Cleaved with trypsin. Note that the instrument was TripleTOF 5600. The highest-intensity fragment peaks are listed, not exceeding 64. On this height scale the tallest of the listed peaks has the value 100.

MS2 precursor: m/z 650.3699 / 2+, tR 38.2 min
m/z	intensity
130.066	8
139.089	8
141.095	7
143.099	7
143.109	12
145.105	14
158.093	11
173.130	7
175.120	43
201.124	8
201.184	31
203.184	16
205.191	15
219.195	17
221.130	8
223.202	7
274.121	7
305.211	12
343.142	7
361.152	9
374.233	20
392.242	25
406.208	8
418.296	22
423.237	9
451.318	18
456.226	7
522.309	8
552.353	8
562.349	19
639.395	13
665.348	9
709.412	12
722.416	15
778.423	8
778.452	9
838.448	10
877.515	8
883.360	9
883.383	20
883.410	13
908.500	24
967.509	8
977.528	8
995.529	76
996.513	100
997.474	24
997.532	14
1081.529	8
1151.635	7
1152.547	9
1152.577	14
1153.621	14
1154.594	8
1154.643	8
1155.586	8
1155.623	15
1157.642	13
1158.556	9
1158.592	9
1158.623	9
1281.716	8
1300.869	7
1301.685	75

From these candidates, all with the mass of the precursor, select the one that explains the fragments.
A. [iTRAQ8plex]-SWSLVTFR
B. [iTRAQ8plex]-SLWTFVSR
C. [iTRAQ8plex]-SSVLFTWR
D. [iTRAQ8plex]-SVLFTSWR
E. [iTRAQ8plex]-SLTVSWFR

A fits best.

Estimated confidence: confident, 99%
What each peak is: y1 +R 175.120, y3 +TF 423.237, y4 +V 522.309, y6 +SL 722.416, y7 +W 908.500, b1 +[iTRAQ8plex]-S 392.242, b3 +WS 665.348, b4 +L 778.452, b5 +V 877.515, y1-NH3 158.093, y3-NH3 406.208